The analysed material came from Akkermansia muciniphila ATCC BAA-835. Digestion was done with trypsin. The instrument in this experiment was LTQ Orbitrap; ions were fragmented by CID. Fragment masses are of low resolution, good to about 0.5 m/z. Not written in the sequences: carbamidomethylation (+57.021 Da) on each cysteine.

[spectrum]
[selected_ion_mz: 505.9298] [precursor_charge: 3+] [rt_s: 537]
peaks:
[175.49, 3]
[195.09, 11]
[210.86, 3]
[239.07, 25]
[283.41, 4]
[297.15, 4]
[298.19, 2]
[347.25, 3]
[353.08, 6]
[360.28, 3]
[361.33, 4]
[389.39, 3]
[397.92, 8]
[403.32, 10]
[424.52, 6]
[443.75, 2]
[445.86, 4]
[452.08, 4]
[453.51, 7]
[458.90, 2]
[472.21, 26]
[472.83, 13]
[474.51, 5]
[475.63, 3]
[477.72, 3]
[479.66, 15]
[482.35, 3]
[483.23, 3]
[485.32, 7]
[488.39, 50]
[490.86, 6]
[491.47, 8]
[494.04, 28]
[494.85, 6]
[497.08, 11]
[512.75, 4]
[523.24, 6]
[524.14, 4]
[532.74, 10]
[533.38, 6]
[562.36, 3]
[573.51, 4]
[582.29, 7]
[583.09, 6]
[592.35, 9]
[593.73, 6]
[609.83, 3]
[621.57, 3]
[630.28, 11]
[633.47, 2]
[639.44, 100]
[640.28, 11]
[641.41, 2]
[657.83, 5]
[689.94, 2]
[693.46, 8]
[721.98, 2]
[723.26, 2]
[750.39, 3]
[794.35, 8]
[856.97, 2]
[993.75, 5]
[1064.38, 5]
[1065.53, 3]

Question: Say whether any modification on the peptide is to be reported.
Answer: No reportable modification.

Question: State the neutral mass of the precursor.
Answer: 1514.768 Da, where the mass equals 3 times (m/z − 1.00728).

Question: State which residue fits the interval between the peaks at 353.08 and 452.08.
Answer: The separation is 99.00, consistent with valine (V) at residue mass 99.07.

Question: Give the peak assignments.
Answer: 239.07 = b2, 353.08 = b3, 360.28 = y3, 397.92 = y7 2+, 403.32 = b8-H2O 2+, 452.08 = b4, 472.21 = y13 3+, 488.39 = y9-H2O 2+, 491.47 = y4, 497.08 = y9 2+, 523.24 = b5, 532.74 = y10 2+, 582.29 = y11 2+, 592.35 = y5, 630.28 = y12-H2O 2+, 639.44 = y12 2+, 693.46 = y6, 794.35 = y7

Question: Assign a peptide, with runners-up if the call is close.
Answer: THNVAAQTTTMGKR
Probability: 99%

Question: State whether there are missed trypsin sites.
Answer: 1 in total, after K13.

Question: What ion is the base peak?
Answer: The signal at m/z 639.44 corresponds to y12 2+, namely the last 12 residues (NVAAQTTTMGKR), charge 2+.

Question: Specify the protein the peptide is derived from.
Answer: Adenylosuccinate lyase (Amuc_1941, B2UNN8), residues 147 to 160.

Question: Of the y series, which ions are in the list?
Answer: y3, y4, y5, y6, y7, y9, y10, y11, y12 and y13.